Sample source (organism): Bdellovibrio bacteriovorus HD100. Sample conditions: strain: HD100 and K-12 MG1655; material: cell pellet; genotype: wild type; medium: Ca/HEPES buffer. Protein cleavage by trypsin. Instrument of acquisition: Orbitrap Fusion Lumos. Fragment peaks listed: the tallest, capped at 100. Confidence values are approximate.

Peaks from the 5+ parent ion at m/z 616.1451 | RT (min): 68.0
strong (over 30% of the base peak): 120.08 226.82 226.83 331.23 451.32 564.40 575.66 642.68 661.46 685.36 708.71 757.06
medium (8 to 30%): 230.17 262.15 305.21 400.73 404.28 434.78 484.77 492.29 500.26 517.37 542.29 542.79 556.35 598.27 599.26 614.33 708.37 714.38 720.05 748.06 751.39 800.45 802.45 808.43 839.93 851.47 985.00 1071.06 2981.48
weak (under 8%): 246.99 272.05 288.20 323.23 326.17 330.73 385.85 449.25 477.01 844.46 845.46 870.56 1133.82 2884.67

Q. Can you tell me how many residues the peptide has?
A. 18 amino acid residues.

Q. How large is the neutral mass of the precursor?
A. That works out to 3075.689 Da: (m/z − 1.00728) × 5.

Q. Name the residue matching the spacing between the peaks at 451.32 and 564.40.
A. A difference of 113.08 is observed; it matches leucine or isoleucine (L/I), residue mass 113.08.

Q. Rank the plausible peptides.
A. (tmtpro)-MK(tmtpro)DEDDRLLSNQSQFPLK(tmtpro)
Confidence: 99%

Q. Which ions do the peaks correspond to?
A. 451.32 = y1 +K(tmtpro), 564.40 = y2 +L, 661.46 = y3 +P, 331.23 = y3^2+, 434.78 = b2^2+ +(tmtpro)-MK(tmtpro), 492.29 = b3^2+ +D, 614.33 = b5^2+ +ED, 500.26 = b7^3+ +DR, 575.66 = b9^3+ +LL, 642.68 = b11^3+ +SN, 685.36 = b12^3+ +Q, 1071.06 = b13^2+ +S, 714.38 = b13^3+, 757.06 = b14^3+ +Q, 120.08 = imm F, 305.21 = intact tag